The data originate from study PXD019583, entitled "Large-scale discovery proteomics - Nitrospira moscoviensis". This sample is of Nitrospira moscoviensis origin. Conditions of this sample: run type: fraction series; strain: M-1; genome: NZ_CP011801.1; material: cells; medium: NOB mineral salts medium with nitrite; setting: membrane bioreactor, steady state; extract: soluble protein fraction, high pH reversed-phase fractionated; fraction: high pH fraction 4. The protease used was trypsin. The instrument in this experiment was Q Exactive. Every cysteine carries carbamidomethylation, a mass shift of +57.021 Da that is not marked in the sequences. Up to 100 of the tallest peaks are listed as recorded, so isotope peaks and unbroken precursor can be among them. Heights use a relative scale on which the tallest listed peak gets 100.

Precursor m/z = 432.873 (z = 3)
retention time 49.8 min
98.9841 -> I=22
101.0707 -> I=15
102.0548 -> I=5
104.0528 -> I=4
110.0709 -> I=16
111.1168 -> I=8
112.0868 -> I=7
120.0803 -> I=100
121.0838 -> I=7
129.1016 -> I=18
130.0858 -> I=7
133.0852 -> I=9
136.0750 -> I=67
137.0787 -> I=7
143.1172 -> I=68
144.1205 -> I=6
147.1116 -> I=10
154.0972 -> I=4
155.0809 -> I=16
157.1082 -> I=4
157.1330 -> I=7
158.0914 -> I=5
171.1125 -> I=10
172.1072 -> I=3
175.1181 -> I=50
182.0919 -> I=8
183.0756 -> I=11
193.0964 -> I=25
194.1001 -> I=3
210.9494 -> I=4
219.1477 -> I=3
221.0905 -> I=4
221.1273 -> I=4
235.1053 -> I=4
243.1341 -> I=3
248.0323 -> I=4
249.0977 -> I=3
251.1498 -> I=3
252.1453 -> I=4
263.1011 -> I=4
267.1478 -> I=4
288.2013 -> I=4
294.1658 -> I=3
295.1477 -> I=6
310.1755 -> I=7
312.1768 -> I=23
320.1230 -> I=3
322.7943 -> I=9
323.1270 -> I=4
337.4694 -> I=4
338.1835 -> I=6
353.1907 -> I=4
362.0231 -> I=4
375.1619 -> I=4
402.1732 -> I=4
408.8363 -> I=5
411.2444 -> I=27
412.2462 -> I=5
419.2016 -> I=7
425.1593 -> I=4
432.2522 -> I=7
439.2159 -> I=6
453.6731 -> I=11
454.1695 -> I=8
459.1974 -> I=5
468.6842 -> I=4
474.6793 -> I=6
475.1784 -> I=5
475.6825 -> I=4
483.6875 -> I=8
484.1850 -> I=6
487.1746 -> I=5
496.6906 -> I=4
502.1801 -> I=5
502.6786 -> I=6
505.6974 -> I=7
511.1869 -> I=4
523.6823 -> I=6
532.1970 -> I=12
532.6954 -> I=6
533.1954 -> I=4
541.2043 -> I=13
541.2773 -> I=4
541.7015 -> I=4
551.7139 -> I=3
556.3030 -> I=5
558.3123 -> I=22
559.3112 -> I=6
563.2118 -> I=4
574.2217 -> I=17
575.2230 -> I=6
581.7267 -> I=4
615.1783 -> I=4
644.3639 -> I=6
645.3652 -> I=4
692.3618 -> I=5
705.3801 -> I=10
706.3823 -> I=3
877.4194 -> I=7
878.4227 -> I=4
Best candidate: QAGYGDFFVHR 0.99
PTMs: none
Chemical formula: C60H81N17O16
Calculated mass: 1295.6047 Da
Intensity explained: 52%
Backbone bonds with an ion: 6 of 10
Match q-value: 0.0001
Organism: Nitrospira moscoviensis
Measured neutral mass: 1295.597 Da
Fragment annotation: [(101.0707, "a1"), (110.0709, "imm H"), (112.0868, "imm R-NH3"), (120.0803, "imm F"), (121.0838, "imm F M+1"), (136.0750, "imm Y"), (137.0787, "imm Y M+1"), (157.1082, "y1-H2O"), (158.0914, "y1-NH3"), (172.1072, "a2"), (175.1181, "y1"), (182.0919, "b2-H2O"), (183.0756, "b2-NH3"), (193.0964, "GY-CO internal"), (194.1001, "GY-CO internal M+1"), (221.0905, "GY internal"), (235.1053, "DF-CO internal"), (263.1011, "DF internal"), (294.1658, "y2-H2O"), (295.1477, "y2-NH3"), (312.1768, "y2"), (320.1230, "GDF internal"), (353.1907, "y5^2+"), (402.1732, "b4-H2O"), (411.2444, "y3"), (412.2462, "y3 M+1"), (439.2159, "y7^2+"), (459.1974, "b5-H2O"), (558.3123, "y4"), (559.3112, "y4 M+1"), (574.2217, "b6-H2O"), (575.2230, "b6-H2O M+1"), (705.3801, "y5"), (706.3823, "y5 M+1"), (877.4194, "y7"), (878.4227, "y7 M+1")]